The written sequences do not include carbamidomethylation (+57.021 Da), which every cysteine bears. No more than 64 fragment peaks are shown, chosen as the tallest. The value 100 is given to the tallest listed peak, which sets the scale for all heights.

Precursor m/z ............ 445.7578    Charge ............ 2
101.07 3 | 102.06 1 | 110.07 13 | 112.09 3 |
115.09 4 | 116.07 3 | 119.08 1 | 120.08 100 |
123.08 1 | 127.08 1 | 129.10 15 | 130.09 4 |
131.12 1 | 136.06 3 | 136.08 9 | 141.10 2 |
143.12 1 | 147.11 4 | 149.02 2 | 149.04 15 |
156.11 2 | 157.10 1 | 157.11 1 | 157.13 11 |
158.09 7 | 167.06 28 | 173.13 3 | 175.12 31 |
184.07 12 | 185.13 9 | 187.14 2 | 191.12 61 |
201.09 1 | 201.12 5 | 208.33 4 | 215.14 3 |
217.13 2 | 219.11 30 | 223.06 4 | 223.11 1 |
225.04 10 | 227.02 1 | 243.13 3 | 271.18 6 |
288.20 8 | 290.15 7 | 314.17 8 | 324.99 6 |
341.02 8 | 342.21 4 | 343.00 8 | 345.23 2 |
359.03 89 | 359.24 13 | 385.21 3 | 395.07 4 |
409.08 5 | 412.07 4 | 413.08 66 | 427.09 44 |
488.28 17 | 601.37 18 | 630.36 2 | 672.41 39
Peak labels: 175.12: y1; 288.20: y2; 359.24: y3; 488.28: y4; 601.37: y5; 672.41: y6; 219.11: b2; 290.15: b3; 157.11: y1-H2O; 158.09: y1-NH3; 271.18: y2-NH3; 342.21: y3-NH3; 191.12: a2; 157.13: internal AL-CO; 185.13: internal AL; 201.09: internal EA; 215.14: internal LE-CO; 243.13: internal LE; 314.17: internal ALE; 385.21: internal ALEA; 102.06: imm E; 112.09: imm R-NH3; 120.08: imm F
Sequence: AFALEALR
How sure: 0.99
Modifications: none; Precursor error: -1.2 ppm; Intensity explained: 49%; Backbone bonds with an ion: 6 of 7; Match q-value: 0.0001; Protein: 60S ribosomal protein L10 (NCU08964, Q7S7F0); Precursor neutral mass: 889.501 Da; Residues whose order the peaks leave open: A1-F2

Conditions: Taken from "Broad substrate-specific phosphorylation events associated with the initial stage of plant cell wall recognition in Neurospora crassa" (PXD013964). Sampled organism(s): Neurospora crassa. Sample details: strain: FGSC 2489; genotype: wild type; medium: Vogel's salts, pre-grown on 2% sucrose; treatment: D-xylose; dose: 2 mM; time: 2 minute; extract: IMAC phosphopeptide enrichment. Protease: trypsin. Data were collected on Q Exactive.